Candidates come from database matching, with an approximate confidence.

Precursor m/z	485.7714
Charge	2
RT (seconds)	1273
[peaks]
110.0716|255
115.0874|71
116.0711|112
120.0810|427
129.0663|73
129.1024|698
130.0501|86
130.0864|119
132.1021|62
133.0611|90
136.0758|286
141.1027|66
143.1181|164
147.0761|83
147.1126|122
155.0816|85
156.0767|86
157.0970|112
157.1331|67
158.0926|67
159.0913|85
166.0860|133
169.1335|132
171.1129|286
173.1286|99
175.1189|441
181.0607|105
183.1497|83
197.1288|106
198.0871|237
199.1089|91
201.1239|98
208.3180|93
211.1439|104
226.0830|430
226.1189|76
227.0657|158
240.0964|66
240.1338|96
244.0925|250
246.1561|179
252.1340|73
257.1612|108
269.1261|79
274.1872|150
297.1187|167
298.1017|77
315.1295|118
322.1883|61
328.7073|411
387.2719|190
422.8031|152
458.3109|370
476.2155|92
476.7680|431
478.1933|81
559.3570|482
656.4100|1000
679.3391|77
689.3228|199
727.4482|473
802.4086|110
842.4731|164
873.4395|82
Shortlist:
1) QDAPTALVR [99%]
Modified residues: none
Error: +4.0 ppm
Share of listed intensity explained: 51%
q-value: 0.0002
Order taken from the database: none
Fragment ions: 158.0926 (y1-NH3) | 171.1129 (PT-CO internal) | 175.1189 (y1) | 199.1089 (PT internal) | 226.0830 (b2-H2O) | 227.0657 (b2-NH3) | 244.0925 (b2) | 257.1612 (y2-NH3) | 274.1872 (y2) | 297.1187 (b3-H2O) | 298.1017 (b3-NH3) | 315.1295 (b3) | 328.7073 (y6^2+) | 387.2719 (y3) | 458.3109 (y4) | 476.7680 (precursor-H2O^2+) | 559.3570 (y5) | 656.4100 (y6) | 679.3391 (b7-H2O) | 727.4482 (y7) | 842.4731 (y8)

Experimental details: Digestion enzyme: trypsin. Acquisition details: instrument Q Exactive, fragmentation HCD.